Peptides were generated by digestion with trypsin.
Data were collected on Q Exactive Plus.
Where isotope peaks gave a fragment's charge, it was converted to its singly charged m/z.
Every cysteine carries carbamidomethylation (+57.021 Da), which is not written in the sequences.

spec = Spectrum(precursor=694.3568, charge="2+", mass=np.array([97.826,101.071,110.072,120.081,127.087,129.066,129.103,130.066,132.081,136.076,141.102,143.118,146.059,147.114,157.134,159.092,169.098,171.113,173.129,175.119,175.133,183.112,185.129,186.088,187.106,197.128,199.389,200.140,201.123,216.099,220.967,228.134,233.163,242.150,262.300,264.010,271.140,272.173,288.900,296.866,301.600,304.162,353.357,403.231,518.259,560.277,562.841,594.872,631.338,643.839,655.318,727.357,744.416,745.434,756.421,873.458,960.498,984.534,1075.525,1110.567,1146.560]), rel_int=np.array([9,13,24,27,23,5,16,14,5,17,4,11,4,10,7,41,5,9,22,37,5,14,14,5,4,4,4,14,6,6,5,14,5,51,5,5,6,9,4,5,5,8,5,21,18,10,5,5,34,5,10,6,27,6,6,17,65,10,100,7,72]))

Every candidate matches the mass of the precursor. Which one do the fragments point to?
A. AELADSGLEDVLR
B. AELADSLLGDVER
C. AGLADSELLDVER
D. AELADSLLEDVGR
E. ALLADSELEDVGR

Candidate C.

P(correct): 0.99
Peak assignments: 175.119: y1, 304.162: y2, 403.231: y3, 518.259: y4, 631.338: y5, 744.416: y6, 873.458: y7, 960.498: y8, 1075.525: y9, 1146.560: y10, 129.066: b2, 242.150: b3, 101.071: a2, 143.118: int. GL-CO, 157.134: int. LA-CO, 171.113: int. GL, 185.129: int. LA